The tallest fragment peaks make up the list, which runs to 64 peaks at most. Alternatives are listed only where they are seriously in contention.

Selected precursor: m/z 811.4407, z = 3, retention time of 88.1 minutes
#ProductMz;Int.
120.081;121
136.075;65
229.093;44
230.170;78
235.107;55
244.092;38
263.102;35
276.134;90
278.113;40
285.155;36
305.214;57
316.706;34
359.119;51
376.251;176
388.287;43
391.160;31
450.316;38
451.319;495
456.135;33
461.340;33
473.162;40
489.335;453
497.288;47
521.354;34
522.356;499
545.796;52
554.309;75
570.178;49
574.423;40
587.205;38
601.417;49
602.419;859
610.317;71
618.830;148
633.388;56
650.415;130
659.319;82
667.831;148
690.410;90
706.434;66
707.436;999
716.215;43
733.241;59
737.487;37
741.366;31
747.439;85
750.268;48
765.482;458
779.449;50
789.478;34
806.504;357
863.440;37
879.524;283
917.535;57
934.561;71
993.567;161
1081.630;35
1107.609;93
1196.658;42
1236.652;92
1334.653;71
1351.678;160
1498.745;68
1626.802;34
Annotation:
451.319: y1
522.356: y2
650.415: y3
707.436: y4
806.504: y5
934.561: y6
1081.630: y7
1196.658: y8
376.251: b1
489.335: b2
602.419: b3
765.482: b4
879.524: b5
993.567: b6
1107.609: b7
1236.652: b8
1351.678: b9
1498.745: b10
1626.802: b11
633.388: y3-NH3
690.410: y4-NH3
789.478: y5-NH3
917.535: y6-NH3
1334.653: b9-NH3
461.340: a2
574.423: a3
737.487: a4
229.093: int(NN)
235.107: int(DF-CO)
244.092: int(NE)
263.102: int(DF)
276.134: int(FQ)
278.113: int(YN)
285.155: int(QVG)
359.119: int(NED)
391.160: int(DFQ)
473.162: int(NNED)
120.081: immonium F
136.075: immonium Y
305.214: tag ion
Putative IDs: {"(+304.21)-AIIYNNNEDFQVGQAK(+304.21)": "99%"}
Modifications: a TMTpro tag on the N-terminus and a TMTpro tag on K16
Chemical formula: C96[13C]14H172N24[15N]4O33
Precursor error: +0.4 ppm
Matched intensity: 82%
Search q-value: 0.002
From protein: Transketolase (TKT, P29401)
Residues: 478-493

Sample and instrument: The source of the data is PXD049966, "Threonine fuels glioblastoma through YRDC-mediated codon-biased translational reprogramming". The specimen is from Homo sapiens. Sample details: strain: GSC456; material: glioblastoma stem cells; health: glioblastoma; fraction: 04. Peptides were produced with trypsin as the protease. Spectra were acquired by HCD fragmentation; the instrument was Orbitrap Fusion Lumos.